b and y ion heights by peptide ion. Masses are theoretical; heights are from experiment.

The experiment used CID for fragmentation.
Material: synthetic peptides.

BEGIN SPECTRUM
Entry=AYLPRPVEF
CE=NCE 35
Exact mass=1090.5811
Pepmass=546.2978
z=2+
|MZ|RA|Ion|
|:---|:---|:---|
|166.086|70|y1|
|235.108|80|b2|
|295.129|40|y2|
|348.192|80|b3|
|399.237|60|b7^2|
|429.248|70|y7^2|
|463.758|999|b8^2|
|491.250|10|y4|
|744.404|230|y6|
|797.467|270|b7|
|857.488|50|y7|
|926.509|250|b8|
END SPECTRUM

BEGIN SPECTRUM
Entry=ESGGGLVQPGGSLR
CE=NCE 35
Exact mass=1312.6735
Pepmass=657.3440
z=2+
|MZ|RA|Ion|
|:---|:---|:---|
|288.203|10|y2|
|375.235|10|y3|
|432.257|20|y4|
|489.278|20|y5|
|501.230|60|b6|
|549.307|50|y12^2|
|586.331|999|y6|
|592.823|20|y13^2|
|600.299|130|b7|
|714.389|579|y7|
|728.357|230|b8|
|813.458|310|y8|
|926.542|30|y9|
|983.563|20|y10|
|1139.569|20|b13|
END SPECTRUM

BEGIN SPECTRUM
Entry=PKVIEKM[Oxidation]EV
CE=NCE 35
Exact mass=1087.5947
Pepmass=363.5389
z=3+
|MZ|RA|Ion|
|:---|:---|:---|
|118.086|30|y1|
|226.155|30|b2|
|261.633|10|y4^2|
|326.155|10|y5^2|
|348.226|999|b6^2|
|421.744|120|b7^2|
|432.231|20|y7^2|
|438.307|20|b4|
|486.265|330|b8^2|
|496.278|150|y8^2|
|522.259|30|y4|
|651.302|20|y5|
END SPECTRUM

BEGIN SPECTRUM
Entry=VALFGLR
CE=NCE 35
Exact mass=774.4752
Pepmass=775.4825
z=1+
|MZ|RA|Ion|
|:---|:---|:---|
|284.197|823|b3|
|288.203|147|y2|
|345.224|793|y3|
|431.265|353|b4|
|488.287|999|b5|
|492.293|793|y4|
|601.371|852|b6|
|605.377|705|y5|
|676.414|206|y6|
END SPECTRUM

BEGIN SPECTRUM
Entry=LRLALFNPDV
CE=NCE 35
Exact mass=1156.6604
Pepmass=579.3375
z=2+
|MZ|RA|Ion|
|:---|:---|:---|
|233.113|30|y2|
|270.192|60|b2|
|330.166|729|y3|
|383.277|20|b3|
|414.758|20|b7^2|
|444.209|999|y4|
|454.314|70|b4|
|463.285|90|b8^2|
|520.798|490|b9^2|
|522.795|70|y9^2|
|567.398|190|b5|
|591.277|40|y5|
|704.361|50|y6|
|714.466|490|b6|
|775.398|20|y7|
|828.509|979|b7|
|888.483|140|y8|
|1040.589|20|b9|
END SPECTRUM

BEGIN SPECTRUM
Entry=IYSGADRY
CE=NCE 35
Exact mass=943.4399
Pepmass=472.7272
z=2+
|MZ|RA|Ion|
|:---|:---|:---|
|182.081|23|y1|
|277.155|356|b2|
|334.654|11|y6^2|
|364.187|69|b3|
|382.190|23|b7^2|
|416.185|23|y7^2|
|453.209|34|y3|
|492.245|11|b5|
|524.246|23|y4|
|581.268|103|y5|
|668.300|999|y6|
|763.373|34|b7|
|831.363|46|y7|
END SPECTRUM

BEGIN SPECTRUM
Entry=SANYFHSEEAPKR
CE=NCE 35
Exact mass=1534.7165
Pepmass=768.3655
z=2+
|MZ|RA|Ion|
|:---|:---|:---|
|273.119|50|b3|
|400.267|250|y3|
|408.714|90|y7^2|
|436.183|120|b4|
|468.696|60|b8^2|
|471.304|450|y4|
|477.244|110|y8^2|
|533.217|10|b9^2|
|550.778|80|y9^2|
|583.251|80|b5|
|600.346|230|y5|
|632.309|170|y10^2|
|681.310|30|b12^2|
|689.331|350|y11^2|
|720.310|340|b6|
|724.849|100|y12^2|
|729.389|240|y6|
|807.342|130|b7|
|816.421|779|y7|
|936.385|160|b8|
|953.480|999|y8|
|1065.427|350|b9|
|1100.548|519|y9|
|1136.464|320|b10|
|1263.612|60|y10|
|1361.612|150|b12|
END SPECTRUM

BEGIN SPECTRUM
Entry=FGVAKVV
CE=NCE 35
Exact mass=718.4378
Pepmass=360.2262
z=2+
|MZ|RA|Ion|
|:---|:---|:---|
|118.086|120|y1|
|205.097|699|b2|
|217.155|80|y2|
|258.181|90|y5^2|
|301.687|50|b6^2|
|304.166|370|b3|
|345.250|110|y3|
|375.203|70|b4|
|416.287|999|y4|
|503.298|90|b5|
|515.355|839|y5|
|572.377|599|y6|
|602.366|420|b6|
END SPECTRUM

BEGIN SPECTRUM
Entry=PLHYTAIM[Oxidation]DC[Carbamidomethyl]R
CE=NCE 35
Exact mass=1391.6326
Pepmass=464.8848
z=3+
|MZ|RA|Ion|
|:---|:---|:---|
|299.110|210|y4^2|
|306.661|100|b5^2|
|335.150|290|y2|
|342.179|180|b6^2|
|348.203|50|b3|
|355.652|370|y5^2|
|391.170|70|y6^2|
|398.721|350|b7^2|
|441.694|50|y7^2|
|450.177|400|y3|
|472.239|20|b8^2|
|511.266|40|b4|
|523.226|50|y8^2|
|529.752|270|b9^2|
|591.755|40|y9^2|
|597.212|999|y4|
|612.314|60|b5|
|648.297|20|y10^2|
|683.351|559|b6|
|710.296|120|y5|
|781.333|60|y6|
|796.435|140|b7|
END SPECTRUM